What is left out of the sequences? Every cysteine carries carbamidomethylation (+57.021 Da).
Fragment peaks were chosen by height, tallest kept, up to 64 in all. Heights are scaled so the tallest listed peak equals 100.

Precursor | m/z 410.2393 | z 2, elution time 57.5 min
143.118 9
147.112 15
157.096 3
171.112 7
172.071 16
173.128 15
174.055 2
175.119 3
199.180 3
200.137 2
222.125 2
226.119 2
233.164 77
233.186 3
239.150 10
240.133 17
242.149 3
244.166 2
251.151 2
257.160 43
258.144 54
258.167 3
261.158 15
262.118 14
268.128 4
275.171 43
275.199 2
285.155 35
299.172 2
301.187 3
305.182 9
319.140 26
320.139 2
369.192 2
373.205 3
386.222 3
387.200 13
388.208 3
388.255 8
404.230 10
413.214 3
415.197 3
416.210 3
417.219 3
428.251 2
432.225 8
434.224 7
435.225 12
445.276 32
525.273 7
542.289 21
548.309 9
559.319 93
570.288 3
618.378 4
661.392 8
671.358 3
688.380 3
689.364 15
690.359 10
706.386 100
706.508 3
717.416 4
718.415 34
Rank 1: IFNGIQK
Chance of being right: 99%
Alternatives: none
PTMs: none | Formula: C38H62N10O10 | Calculated monoisotopic mass: 818.4650 Da | Error: -1.2 ppm | Intensity explained: 75% | Bond coverage: 6 of 6 | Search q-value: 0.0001 | Protein: Trigger factor (tig, Q6MH01) | Location: 31-37 | Taxon: Bdellovibrio bacteriovorus | Stretches of unproven order: none
Labelled peaks:
internal-GI-CO	143.118
y1+	147.112
internal-GI	171.112
internal-NG	172.071
a2+	233.164
internal-IQ	242.149
y2-H2O+	257.160
y2-NH3+	258.144
b2+	261.158
internal-FN	262.118
y2+	275.171
internal-NGI	285.155
internal-GIQ	299.172
internal-FNG	319.140
y3+	388.255
a4+	404.230
internal-NGIQ	413.214
b4-NH3+	415.197
y4-NH3+	428.251
b4+	432.225
y4+	445.276
y5-NH3+	542.289
y5+	559.319
y6-NH3+	689.364
y6+	706.386

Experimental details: Recorded for this sample: organism: Bdellovibrio bacteriovorus; material: cells; extract: whole cell extract; method: Q Exactive, HCD, 120 min gradient. Proteins were cut into peptides with trypsin. These are HCD spectra.